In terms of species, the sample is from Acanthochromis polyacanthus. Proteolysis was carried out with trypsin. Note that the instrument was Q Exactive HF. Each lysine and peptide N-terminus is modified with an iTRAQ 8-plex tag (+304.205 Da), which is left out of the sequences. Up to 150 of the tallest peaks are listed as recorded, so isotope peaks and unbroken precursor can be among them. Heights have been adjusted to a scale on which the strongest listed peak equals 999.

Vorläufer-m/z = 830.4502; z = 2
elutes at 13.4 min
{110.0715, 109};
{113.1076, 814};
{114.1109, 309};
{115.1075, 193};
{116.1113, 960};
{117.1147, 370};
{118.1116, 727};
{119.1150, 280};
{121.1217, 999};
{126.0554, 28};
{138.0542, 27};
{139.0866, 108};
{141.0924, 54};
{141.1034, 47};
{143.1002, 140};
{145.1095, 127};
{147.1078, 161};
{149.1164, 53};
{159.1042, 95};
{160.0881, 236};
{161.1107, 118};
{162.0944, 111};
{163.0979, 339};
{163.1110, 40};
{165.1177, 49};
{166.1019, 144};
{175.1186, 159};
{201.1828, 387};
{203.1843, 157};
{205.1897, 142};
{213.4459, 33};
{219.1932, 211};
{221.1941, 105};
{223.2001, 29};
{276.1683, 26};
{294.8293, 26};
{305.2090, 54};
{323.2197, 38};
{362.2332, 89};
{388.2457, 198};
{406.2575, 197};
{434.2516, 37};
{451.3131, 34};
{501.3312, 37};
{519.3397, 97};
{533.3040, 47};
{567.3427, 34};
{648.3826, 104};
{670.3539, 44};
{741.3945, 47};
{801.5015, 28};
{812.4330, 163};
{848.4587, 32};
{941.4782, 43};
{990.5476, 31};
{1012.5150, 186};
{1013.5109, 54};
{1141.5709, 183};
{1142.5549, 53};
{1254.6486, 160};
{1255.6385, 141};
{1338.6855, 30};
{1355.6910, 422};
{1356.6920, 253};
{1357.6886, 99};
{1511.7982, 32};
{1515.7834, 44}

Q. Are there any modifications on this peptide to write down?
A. The answer is no.

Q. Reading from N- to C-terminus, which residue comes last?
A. R, that is, arginine.

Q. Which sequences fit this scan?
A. TIEAEAAHGTVTR (99%)

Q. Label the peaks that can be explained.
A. reporter ion (121.12), reporter ion (116.11), reporter ion (113.11), reporter ion (118.11), reporter ion (117.11), reporter ion (114.11), reporter ion (119.12), b1 (406.26), reporter ion (115.11), y10 (1012.52), y11 (1141.57), y8 (812.43), y12 (1254.65), y1 (175.12), H immonium (110.07), b3 (648.38), b2 (519.34), y10 M+1 (1013.51), y7 (741.39), y5 (533.30), y6 (670.35), y9 (941.48), b2-18 (501.33), b5 (848.46), b7 (990.55), y2 (276.17)